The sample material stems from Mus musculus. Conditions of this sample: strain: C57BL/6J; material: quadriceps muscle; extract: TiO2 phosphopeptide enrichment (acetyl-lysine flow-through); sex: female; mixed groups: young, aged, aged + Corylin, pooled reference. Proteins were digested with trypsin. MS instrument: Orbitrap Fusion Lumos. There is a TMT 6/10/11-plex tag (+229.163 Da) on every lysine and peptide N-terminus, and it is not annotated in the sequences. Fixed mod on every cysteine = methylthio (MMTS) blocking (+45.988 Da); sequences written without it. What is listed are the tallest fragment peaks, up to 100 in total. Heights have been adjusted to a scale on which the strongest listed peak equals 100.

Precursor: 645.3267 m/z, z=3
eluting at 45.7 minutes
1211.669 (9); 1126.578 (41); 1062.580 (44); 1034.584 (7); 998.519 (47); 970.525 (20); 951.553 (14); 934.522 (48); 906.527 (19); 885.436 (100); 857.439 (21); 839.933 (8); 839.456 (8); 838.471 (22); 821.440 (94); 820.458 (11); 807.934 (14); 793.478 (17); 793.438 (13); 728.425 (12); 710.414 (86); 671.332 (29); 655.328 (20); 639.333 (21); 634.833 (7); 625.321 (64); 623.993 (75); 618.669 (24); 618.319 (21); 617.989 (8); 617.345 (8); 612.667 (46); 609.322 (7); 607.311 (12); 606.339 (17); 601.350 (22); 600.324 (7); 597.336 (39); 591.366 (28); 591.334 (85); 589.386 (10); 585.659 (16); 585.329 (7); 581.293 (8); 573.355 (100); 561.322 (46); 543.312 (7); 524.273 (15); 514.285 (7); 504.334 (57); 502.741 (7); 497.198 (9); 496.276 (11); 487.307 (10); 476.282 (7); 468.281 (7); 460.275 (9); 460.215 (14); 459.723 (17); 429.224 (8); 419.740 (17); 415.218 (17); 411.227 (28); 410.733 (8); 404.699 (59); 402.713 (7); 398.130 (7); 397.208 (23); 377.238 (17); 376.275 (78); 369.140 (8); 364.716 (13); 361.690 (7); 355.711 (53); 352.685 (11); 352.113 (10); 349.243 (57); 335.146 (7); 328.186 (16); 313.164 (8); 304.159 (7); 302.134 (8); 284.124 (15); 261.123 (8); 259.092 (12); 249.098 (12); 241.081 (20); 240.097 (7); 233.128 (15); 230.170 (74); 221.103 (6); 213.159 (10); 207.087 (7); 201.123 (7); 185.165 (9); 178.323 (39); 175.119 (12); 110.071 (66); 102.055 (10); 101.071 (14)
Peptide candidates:
- FM(ox)TPYIQHS(ph)QK: 99%
Elemental formula: C79[13C]8H135N18[15N]2O25PS
Theoretical neutral mass: 1932.9575 Da
Cleavages seen: 9 of 10
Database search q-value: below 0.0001
What each peak is: {"immonium Q": 101.07, "immonium H": 110.07, "cleaved tag": 230.17, "int. PY-CO": 233.13, "int. PY": 261.12, "a1": 349.24, "y4-H3PO4++": 355.71, "y1": 376.28, "b1": 377.24, "y4++": 404.70, "y5-H3PO4++": 419.74, "y5-H2O++": 459.72, "y5-NH3++": 460.22, "b2-CH4SO": 460.28, "y6-H3PO4++": 476.28, "y2-NH3": 487.31, "a2": 496.28, "y2": 504.33, "b2": 524.27, "b3-CH4SO": 561.32, "y3-H3PO4": 573.36, "y8-H3PO4++": 606.34, "b3-H2O": 607.31, "prec-H3PO4+++": 612.67, "prec-CH4SO+++": 623.99, "b3": 625.32, "y8++": 655.33, "y3": 671.33, "y4-H3PO4": 710.41, "b5-CH4SO": 821.44, "y5-H3PO4": 838.47, "a5": 857.44, "b5": 885.44, "b6-CH4SO": 934.52, "y6-H3PO4": 951.55, "a6": 970.53, "b6": 998.52, "b7-CH4SO": 1062.58, "b7": 1126.58, "y8-H3PO4": 1211.67}